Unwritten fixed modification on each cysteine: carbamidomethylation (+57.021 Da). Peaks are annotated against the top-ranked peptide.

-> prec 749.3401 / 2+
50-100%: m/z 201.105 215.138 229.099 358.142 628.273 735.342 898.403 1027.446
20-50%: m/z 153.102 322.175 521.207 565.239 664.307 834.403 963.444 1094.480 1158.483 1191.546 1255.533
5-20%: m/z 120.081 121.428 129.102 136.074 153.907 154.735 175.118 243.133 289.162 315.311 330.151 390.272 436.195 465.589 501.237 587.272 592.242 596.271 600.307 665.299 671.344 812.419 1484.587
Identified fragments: 175.118 is y1 +R, 289.162 is y2 +N, 436.195 is y3 +M[Oxidation], 565.239 is y4 +E, 664.307 is y5 +V, 735.342 is y6 +A, 898.403 is y7 +Y, 1027.446 is y8 +E, 1158.483 is y9 +M, 1255.533 is y10 +P, 628.273 is y10^2, 243.133 is b2 +EL, 501.237 is y4-CH4SO, 600.307 is y5-CH4SO, 671.344 is y6-CH4SO, 834.403 is y7-CH4SO, 963.444 is y8-CH4SO, 1191.546 is y10-CH4SO, 596.271 is y10-CH4SO^2, 322.175 is b3-H2O, 215.138 is a2, 201.105 is internal PM-CO, 229.099 is internal PM, 358.142 is internal PME, 521.207 is internal PMEY, 592.242 is internal PMEYA, 136.074 is imm(Y)
Top candidate: ELPMEYAVEM[Oxidation]NR
Confidence in the match: 0.99
Other contenders: n/a
Modifications: oxidation on M10 | Molecular formula: C63H100N16O22S2 | Bond coverage: 10 of 11 | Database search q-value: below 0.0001 | Source protein: FeS cluster formation protein (BATR1942_14250, A0ABM5M0W1) | Measured neutral mass: 1496.666 Da

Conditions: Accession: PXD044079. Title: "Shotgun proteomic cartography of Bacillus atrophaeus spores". Species: Bacillus atrophaeus ATCC 9372. Proteolysis: trypsin. These spectra were measured on Q Exactive HF.